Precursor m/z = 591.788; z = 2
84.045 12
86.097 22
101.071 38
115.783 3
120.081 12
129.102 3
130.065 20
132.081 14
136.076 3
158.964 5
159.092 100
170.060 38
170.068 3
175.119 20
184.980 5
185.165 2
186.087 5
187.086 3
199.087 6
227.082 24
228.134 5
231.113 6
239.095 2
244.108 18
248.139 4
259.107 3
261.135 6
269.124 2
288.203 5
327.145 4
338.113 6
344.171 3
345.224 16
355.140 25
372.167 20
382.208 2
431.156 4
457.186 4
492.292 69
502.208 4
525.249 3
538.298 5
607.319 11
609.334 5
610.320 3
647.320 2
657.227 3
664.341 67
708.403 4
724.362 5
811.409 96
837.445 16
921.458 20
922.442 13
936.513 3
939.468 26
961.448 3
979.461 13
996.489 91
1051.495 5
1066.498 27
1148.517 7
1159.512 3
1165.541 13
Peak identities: y1 +R 175.119; y2 +L 288.203; y3 +G 345.224; y4 +F 492.292; y5 +D 607.319; y6 +G 664.341; y7 +F 811.409; y8 +Q 939.468; y9 +G 996.489; b2 +WG 244.108; b3 +Q 372.167; y6-NH3 647.320; y8-H2O 921.458; y8-NH3 922.442; y9-NH3 979.461; b3-NH3 355.140; b4-NH3 502.208; a3 344.171; int GQ 186.087; imm Q-NH3 84.045; imm L/I 86.097; imm Q 101.071; imm F 120.081; imm W 159.092
Best match: WGQFGDFGLR
Reliability: 99%
Mods: none; Molecular formula: C56H75N15O14; Monoisotopic mass: 1181.5618 Da; Share of listed intensity explained: 72%; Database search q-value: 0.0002; From protein: NADH-quinone oxidoreductase subunit M (nuoM, A0A060HPA2); Position in protein: 68-77; Species: Nitrososphaera viennensis; Order not shown by the fragments: none

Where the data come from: The sample analysed here came from Nitrososphaera viennensis EN76. The sample: strain: EN76; material: membrane fraction; medium: freshwater medium with ammonium chloride and pyruvate; setting: continuous bioreactor culture; extract: n-dodecyl-beta-D-maltoside solubilised membrane proteins, gel bands. The proteins had been digested by trypsin. The instrument was Q Exactive HF. Peaks come from MaxQuant's processed lists, in which most multiply charged fragments are given as 1+.